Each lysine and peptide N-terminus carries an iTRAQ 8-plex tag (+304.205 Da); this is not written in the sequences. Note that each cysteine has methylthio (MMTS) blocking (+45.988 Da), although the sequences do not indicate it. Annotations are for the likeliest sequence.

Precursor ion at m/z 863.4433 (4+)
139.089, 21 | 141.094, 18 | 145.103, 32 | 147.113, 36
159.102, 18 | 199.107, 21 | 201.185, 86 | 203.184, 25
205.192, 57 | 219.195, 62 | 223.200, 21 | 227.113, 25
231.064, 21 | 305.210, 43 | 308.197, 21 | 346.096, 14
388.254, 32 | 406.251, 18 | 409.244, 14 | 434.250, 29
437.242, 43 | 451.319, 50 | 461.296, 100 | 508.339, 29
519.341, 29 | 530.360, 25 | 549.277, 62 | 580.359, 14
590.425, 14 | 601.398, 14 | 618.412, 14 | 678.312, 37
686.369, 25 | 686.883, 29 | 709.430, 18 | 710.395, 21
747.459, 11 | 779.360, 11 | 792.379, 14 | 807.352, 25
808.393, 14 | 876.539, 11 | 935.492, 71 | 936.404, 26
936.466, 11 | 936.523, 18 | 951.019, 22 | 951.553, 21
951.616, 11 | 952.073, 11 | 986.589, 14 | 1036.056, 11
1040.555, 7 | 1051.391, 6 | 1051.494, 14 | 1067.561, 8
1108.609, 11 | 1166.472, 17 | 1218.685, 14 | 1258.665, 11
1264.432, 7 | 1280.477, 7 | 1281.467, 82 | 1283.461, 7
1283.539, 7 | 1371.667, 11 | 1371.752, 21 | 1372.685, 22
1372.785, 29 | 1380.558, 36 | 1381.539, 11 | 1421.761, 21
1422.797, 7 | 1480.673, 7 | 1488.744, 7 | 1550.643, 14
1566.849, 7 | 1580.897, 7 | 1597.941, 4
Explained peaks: 451.319 [y1] | 580.359 [y2] | 935.492 [y5] | 1371.752 [y9] | 686.369 [y9 2+] | 434.250 [b1] | 549.277 [b2] | 678.312 [b3] | 807.352 [b4] | 936.404 [b5] | 1166.472 [b7] | 1281.467 [b8] | 1380.558 [b9] | 1550.643 [b11] | 1371.667 [b19 2+] | 406.251 [a1] | 308.197 [int. PPI] | 305.210 [intact tag]
Rank 1: EDEEEDDDVVAPKPPIEPEEEK
Confidence in the match: 99%
Not ruled out: none close
Modified residues: only the fixed ones
Molecular formula: C128[13C]21H236N33[15N]3O56
Precursor error: +2.9 ppm
Share of listed intensity explained: 33%
Backbone bonds with an ion: 14 of 21
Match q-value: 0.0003
Source protein: Cytoplasmic dynein 1 intermediate chain 2 (DYNC1I2, Q13409)
Protein positions: 170-191
Taxon: Homo sapiens
Measured neutral mass: 3449.744 Da
Order not fixed by the main ion series: V10-A11, P12-K13, P14-E17, P18-E19

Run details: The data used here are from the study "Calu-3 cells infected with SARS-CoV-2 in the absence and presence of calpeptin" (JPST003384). The sample under study is from Homo sapiens. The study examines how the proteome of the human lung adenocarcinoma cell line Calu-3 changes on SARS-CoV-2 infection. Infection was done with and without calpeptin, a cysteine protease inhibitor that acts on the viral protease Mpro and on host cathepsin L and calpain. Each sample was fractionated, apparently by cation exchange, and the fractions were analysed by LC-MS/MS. The sample: strain: Calu-3; material: cells. Proteins were proteolysed with trypsin. Measured on TripleTOF 5600.